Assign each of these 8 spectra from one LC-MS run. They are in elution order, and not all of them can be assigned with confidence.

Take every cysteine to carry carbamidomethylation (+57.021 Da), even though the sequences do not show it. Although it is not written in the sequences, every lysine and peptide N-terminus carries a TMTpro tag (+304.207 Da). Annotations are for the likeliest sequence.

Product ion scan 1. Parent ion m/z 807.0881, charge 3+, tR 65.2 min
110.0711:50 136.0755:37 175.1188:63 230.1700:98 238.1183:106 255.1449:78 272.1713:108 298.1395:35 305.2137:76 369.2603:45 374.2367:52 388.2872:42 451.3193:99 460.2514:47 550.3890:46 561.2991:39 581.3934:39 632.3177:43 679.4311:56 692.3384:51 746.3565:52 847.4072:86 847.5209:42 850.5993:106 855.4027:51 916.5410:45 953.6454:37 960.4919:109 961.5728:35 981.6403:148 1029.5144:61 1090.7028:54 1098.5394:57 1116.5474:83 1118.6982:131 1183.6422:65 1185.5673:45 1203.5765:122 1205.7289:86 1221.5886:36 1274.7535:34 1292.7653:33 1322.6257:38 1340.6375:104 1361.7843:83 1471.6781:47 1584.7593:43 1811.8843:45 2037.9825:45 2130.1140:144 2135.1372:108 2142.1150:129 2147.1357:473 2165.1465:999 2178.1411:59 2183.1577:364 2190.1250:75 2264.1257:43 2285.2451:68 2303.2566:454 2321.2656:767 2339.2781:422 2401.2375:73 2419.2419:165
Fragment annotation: 175.1188 (y1 +R), 272.1713 (y2 +P), 632.3177 (y5 +SCI), 746.3565 (y6 +N), 847.4072 (y7 +T), 960.4919 (y8 +L), 369.2603 (b1++ +K), 850.5993 (b2 +L), 981.6403 (b3 +M), 1118.6982 (b4 +H), 1205.7289 (b5 +S), 1292.7653 (b6 +S), 255.1449 (y2-NH3), 1029.5144 (y9-H3PO4), 1116.5474 (y10-H3PO4), 1203.5765 (y11-H3PO4), 1340.6375 (y12-H3PO4), 1471.6781 (y13-H3PO4), 1584.7593 (y14-H3PO4), 1274.7535 (b6-H2O), 1361.7843 (b7-H3PO4), 953.6454 (a3), 1090.7028 (a4), 2419.2419 (precursor), 110.0711 (imm(H)), 305.2137 (tag ion)
Interpretation: KLMHSSS[+79.9663]LTNSCIPR [very likely, 95%]
Mods: phosphorylation on S7
Matched intensity: 27%
Observed mass: 2418.242 Da

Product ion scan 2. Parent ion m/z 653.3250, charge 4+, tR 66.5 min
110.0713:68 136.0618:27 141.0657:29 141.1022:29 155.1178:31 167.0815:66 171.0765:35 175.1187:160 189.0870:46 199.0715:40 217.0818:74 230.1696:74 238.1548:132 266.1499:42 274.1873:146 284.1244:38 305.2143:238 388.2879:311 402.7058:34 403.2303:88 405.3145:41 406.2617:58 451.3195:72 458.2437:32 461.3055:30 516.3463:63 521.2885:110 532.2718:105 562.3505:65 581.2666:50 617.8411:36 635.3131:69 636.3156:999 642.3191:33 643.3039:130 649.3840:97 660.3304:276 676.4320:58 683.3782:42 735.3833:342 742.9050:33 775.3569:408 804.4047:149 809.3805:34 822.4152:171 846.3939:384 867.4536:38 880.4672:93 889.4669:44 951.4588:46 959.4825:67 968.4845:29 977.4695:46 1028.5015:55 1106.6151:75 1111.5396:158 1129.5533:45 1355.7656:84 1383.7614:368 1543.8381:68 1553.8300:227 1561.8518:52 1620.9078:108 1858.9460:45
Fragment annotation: 175.1187 (y1 +R), 274.1873 (y2 +V), 403.2303 (y3 +E), 532.2718 (y4 +E), 660.3304 (y5 +Q), 775.3569 (y6 +D), 846.3939 (y7 +A), 959.4825 (y8 +L), 406.2617 (b1 +T), 521.2885 (b2 +D), 636.3156 (b3 +D), 735.3833 (b4 +V), 822.4152 (b5 +S), 951.4588 (b6 +E), 1383.7614 (b7 +K), 742.9050 (b8++ +T), 642.3191 (y5-H2O), 643.3039 (y5-NH3), 1028.5015 (y9-H3PO4), 1129.5533 (y10-H3PO4), 1561.8518 (y11-H3PO4), 889.4669 (y13-H3PO4++), 804.4047 (b5-H2O), 683.3782 (b7-H2O++), 1553.8300 (b9-H3PO4), 1355.7656 (a7), 189.0870 (SE-CO internal), 199.0715 (SE-H2O internal), 217.0818 (SE internal), 562.3505 (EK internal), 649.3840 (SEK internal), 305.2143 (tag ion)
Interpretation: TDDVSEKTS[+79.9663]LADQEEVR [near certain, 98%]
Mods: phosphorylation on S9
Matched intensity: 72%
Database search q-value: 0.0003
Observed mass: 2609.271 Da

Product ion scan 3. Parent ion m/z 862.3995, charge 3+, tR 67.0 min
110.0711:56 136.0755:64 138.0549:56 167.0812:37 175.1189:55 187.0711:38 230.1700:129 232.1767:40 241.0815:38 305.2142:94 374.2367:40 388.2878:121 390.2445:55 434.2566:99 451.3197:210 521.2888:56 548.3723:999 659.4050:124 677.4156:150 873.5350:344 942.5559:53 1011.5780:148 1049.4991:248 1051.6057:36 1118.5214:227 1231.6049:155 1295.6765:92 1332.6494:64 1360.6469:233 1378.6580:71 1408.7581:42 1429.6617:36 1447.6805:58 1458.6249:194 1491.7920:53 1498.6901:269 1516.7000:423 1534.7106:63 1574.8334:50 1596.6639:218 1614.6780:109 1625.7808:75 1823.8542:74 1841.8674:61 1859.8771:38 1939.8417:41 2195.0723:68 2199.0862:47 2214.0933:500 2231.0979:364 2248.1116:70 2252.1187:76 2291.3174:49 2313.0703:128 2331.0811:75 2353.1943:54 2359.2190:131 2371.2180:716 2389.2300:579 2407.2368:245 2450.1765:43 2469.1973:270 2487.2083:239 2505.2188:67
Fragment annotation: 451.3197 (y1 +K), 548.3723 (y2 +P), 677.4156 (y3 +E), 873.5350 (y5 +PV), 434.2566 (b1 +E), 521.2888 (b2 +S), 1049.4991 (b6), 1378.6580 (b9 +SLE), 659.4050 (y3-H2O), 942.5559 (y6-H3PO4), 1118.5214 (b7-H2O), 1231.6049 (b8-H2O), 1360.6469 (b9-H2O), 1447.6805 (b10-H3PO4), 1614.6780 (b11-H3PO4), 1939.8417 (b14-H3PO4), 305.2142 (tag ion)
Interpretation: ESPCRDSLES[+79.9663]S[+79.9663]PVEPK [toss-up, 60%]; ESPCRDS[+79.9663]LESS[+79.9663]PVEPK [long shot, 35%]
The doubt is over which residue is modified.
Observed mass: 2584.177 Da

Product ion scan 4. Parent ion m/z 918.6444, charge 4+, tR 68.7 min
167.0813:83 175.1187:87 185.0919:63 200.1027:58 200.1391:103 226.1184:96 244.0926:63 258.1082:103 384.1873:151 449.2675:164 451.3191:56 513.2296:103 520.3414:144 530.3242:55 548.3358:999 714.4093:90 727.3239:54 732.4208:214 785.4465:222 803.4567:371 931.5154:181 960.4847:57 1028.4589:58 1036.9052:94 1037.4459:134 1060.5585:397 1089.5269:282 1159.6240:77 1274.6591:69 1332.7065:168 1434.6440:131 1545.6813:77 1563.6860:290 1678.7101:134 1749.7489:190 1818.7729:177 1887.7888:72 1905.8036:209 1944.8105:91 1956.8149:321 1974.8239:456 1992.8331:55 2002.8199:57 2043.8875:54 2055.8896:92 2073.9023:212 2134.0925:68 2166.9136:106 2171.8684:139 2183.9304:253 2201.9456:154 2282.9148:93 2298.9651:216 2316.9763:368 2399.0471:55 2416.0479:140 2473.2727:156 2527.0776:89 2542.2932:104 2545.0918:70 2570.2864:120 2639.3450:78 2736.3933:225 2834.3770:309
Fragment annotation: 175.1187 (y1 +R), 960.4847 (y8), 1089.5269 (y9 +E), 1434.6440 (y12 +TED), 1563.6860 (y13 +E), 1678.7101 (y14 +D), 1749.7489 (y15 +A), 449.2675 (b2 +GS), 548.3358 (b3 +V), 732.4208 (b5 +PS), 803.4567 (b6 +A), 931.5154 (b7 +Q), 1060.5585 (b8 +E), 1159.6240 (b9 +V), 1274.6591 (b10 +D), 1545.6813 (y13-H2O), 1818.7729 (y16-H3PO4), 1036.9052 (y18-H3PO4++), 2171.8684 (y19-H3PO4), 530.3242 (b3-H2O), 714.4093 (b5-H2O), 785.4465 (b6-H2O), 520.3414 (a3), 167.0813 (PS-H2O internal), 185.0919 (PS internal), 200.1027 (AQ internal), 244.0926 (DQ internal), 258.1082 (QE internal), 384.1873 (PSAQ internal), 513.2296 (PSAQE internal)
Interpretation: GSVPSAQEVDQVS[+79.9663]SS[+79.9663]ADETEDERSEAENVR [likely, 65%]; GSVPSAQEVDQVSS[+79.9663]S[+79.9663]ADETEDERSEAENVR [long shot, 20%]; GSVPSAQEVDQVS[+79.9663]S[+79.9663]SADETEDERSEAENVR [long shot, 10%]
The doubt is over which residue is modified.
Observed mass: 3670.548 Da

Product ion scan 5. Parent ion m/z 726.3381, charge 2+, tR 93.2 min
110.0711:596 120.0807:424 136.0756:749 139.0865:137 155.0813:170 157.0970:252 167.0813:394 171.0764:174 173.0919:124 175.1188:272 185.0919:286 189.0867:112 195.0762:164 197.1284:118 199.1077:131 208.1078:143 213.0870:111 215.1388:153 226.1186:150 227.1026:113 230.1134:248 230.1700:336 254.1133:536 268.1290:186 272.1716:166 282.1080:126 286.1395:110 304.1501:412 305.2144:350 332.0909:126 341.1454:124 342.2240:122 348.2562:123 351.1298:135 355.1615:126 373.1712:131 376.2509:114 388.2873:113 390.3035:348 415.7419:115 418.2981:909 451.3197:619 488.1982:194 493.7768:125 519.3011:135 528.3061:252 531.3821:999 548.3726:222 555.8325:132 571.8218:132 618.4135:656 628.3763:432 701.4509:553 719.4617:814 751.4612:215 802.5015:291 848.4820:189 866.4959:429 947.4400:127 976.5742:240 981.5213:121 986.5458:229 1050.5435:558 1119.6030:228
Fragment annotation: 304.1501 (y3 +PST), 418.2981 (b1 +I), 531.3821 (b2 +L), 618.4135 (b3 +S), 719.4617 (b4 +T), 866.4959 (b5 +M[+15.9949]), 981.5213 (b6 +D), 189.0867 (y2-H2O), 286.1395 (y3-H2O), 373.1712 (y4-H3PO4), 488.1982 (y5-H3PO4), 701.4509 (b4-H2O), 802.5015 (b5-CH4SO), 848.4820 (b5-H2O), 1050.5435 (b7-H3PO4), 390.3035 (a1), 305.2144 (tag ion)
Interpretation: ILSTM[+15.9949]DS[+79.9663]PST [near certain, 99%]
Mods: oxidation on M5 and phosphorylation on S7
Matched intensity: 41%
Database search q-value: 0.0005
From protein: Acetyl-CoA carboxylase 1 (Acaca, P11497)
Position in protein: 2336-2345
Observed mass: 1450.662 Da

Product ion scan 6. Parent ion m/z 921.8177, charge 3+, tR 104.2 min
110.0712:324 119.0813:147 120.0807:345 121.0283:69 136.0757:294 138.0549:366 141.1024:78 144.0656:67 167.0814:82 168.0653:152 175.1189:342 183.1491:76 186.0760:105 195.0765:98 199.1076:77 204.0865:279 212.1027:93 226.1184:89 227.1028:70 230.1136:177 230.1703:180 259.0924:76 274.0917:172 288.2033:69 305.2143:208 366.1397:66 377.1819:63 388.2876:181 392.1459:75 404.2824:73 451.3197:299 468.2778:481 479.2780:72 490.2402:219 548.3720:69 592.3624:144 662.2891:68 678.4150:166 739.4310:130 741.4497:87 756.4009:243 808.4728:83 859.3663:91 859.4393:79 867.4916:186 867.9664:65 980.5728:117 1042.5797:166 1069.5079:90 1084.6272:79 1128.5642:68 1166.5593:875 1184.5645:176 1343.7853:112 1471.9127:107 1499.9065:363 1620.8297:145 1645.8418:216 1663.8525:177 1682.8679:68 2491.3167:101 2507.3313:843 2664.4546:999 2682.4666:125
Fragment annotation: 175.1189 (y1 +R), 490.2402 (y3 +WE), 662.2891 (y5 +GD), 479.2780 (b2 +SS), 592.3624 (b3 +I), 739.4310 (b4 +F), 867.4916 (b5 +Q), 980.5728 (b6 +I), 1499.9065 (b8 +SK), 859.3663 (y7-H3PO4), 1069.5079 (y9-H3PO4), 1166.5593 (y10-H3PO4), 741.4497 (b8-H2O++), 1042.5797 (b13-H2O++), 1471.9127 (a8), 120.0807 (imm(F)), 305.2143 (tag ion)
Interpretation: SSIFQISKPPLQS[+79.9663]GDWER [very likely, 95%]
Mods: phosphorylation on S13
Matched intensity: 31%
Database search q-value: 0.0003
From protein: Regulator of G-protein signaling 7-binding protein (Rgs7bp, Q5FVH8)
Position in protein: 18-35
Observed mass: 2762.431 Da

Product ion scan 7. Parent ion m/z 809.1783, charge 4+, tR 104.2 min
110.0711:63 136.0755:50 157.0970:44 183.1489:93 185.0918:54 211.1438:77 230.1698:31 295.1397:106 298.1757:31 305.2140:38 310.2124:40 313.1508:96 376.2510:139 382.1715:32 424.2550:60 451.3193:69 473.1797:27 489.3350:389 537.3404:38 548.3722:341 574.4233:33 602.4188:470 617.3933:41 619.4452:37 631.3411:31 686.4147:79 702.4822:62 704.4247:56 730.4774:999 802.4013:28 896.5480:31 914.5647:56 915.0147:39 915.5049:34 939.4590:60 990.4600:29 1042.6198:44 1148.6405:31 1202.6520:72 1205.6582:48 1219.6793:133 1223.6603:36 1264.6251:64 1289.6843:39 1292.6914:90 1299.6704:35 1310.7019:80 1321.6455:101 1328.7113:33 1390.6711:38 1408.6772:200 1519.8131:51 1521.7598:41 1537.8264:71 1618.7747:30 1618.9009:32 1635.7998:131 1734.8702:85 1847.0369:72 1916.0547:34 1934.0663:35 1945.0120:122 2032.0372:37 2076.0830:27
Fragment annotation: 451.3193 (y1 +K), 548.3722 (y2 +P), 802.4013 (y4 +SS[+79.9663]), 939.4590 (y5 +H), 1264.6251 (y8 +PLD), 1321.6455 (y9 +G), 1408.6772 (y10 +S), 1521.7598 (y11 +I), 1635.7998 (y12 +N), 1734.8702 (y13 +V), 1945.0120 (y15 +PL), 2032.0372 (y16 +S), 376.2510 (b1 +A), 489.3350 (b2 +L), 602.4188 (b3 +I), 730.4774 (b4 +Q), 914.5647 (b6 +PS), 1042.6198 (b7 +Q), 1202.6520 (b8 +C), 1289.6843 (b9 +S), 617.3933 (y3-H3PO4), 704.4247 (y4-H3PO4), 1223.6603 (y9-H3PO4), 1310.7019 (y10-H3PO4), 1390.6711 (y10-H2O), 1537.8264 (y12-H3PO4), 1618.7747 (y12-NH3), 1847.0369 (y15-H3PO4), 1934.0663 (y16-H3PO4), 896.5480 (b6-H2O), 574.4233 (a3), 702.4822 (a4), 157.0970 (PS-CO internal), 183.1489 (PL-CO internal), 185.0918 (PS internal), 211.1438 (PL internal), 295.1397 (QPS-H2O internal), 298.1757 (SPL internal), 310.2124 (PLV internal), 313.1508 (QPS internal), 424.2550 (PLVN internal), 473.1797 (PSQC internal), 537.3404 (PLVNI internal), 110.0711 (imm(H)), 305.2140 (tag ion)
Interpretation: ALIQPSQCSPLVNISGPLDHSS[+79.9663]PK [very likely, 95%]
Mods: phosphorylation on S22
Matched intensity: 85%
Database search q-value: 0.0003
From protein: Voltage-gated inwardly rectifying potassium channel KCNH7 (Kcnh7, O54852)
Position in protein: 218-241
Observed mass: 3232.684 Da

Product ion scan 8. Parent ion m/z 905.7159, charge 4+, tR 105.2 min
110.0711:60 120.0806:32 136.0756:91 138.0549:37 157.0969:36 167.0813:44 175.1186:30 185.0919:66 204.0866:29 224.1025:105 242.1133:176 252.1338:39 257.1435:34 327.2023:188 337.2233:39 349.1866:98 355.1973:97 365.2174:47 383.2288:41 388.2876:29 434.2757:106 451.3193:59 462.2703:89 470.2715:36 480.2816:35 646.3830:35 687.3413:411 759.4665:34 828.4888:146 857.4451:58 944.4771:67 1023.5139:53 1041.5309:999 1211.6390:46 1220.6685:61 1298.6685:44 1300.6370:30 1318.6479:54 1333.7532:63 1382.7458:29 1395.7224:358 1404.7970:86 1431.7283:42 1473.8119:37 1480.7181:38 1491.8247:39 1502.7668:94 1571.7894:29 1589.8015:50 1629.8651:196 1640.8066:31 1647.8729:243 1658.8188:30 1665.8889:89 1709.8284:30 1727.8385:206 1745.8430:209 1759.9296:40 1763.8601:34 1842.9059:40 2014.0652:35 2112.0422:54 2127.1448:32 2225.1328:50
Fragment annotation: 175.1186 (y1 +R), 252.1338 (y5++), 687.3413 (y7 +PS), 857.4451 (y9 +GL), 944.4771 (y10 +S), 1041.5309 (y11 +P), 1211.6390 (y13 +GL), 1298.6685 (y14 +S), 1395.7224 (y15 +P), 1759.9296 (y19), 646.3830 (b3 +LNN), 759.4665 (b4 +L), 1023.5139 (b6 +S[+79.9663]P), 1318.6479 (b9 +ASH), 1431.7283 (b10 +L), 1502.7668 (b11 +A), 1589.8015 (b12 +S), 1763.8601 (b14 +SS), 2112.0422 (b18), 2225.1328 (b19 +L), 828.4888 (b5-H3PO4), 1220.6685 (b9-H3PO4), 1300.6370 (b9-H2O), 1333.7532 (b10-H3PO4), 1404.7970 (b11-H3PO4), 1491.8247 (b12-H3PO4), 1571.7894 (b12-H2O), 1658.8188 (b13-H2O), 1665.8889 (b14-H3PO4), 1745.8430 (b14-H2O), 1842.9059 (b15-H2O), 2014.0652 (b18-H3PO4), 2127.1448 (b19-H3PO4), 157.0969 (SP-CO internal), 167.0813 (SP-H2O internal), 185.0919 (SP internal), 224.1025 (PSG-H2O internal), 242.1133 (PSG internal), 349.1866 (PPPG internal), 355.1973 (GLPS internal), 365.2174 (PPGL internal), 462.2703 (PPPGL internal), 110.0711 (imm(H))
Interpretation: LNNLS[+79.9663]PASHLASSSPPPGLPSGLPSGLPSGSPSR [very likely, 95%]
Mods: phosphorylation on S5
Matched intensity: 73%
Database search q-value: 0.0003
Observed mass: 3618.834 Da

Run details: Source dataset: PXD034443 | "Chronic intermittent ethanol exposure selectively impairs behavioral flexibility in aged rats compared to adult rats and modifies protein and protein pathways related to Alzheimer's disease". Organism of origin: Rattus norvegicus. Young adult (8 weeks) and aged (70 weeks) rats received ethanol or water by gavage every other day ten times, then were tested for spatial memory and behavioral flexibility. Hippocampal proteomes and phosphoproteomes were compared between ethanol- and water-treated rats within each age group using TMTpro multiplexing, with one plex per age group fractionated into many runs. Experimental condition: material: hippocampus; time: young adult (8 weeks old at start); extract: phosphopeptide enrichment; tmt mix: ethanol gavage and water gavage rats; fraction: 3. Peptides were generated by digestion with trypsin. Mass spectrometer used: Q Exactive HF.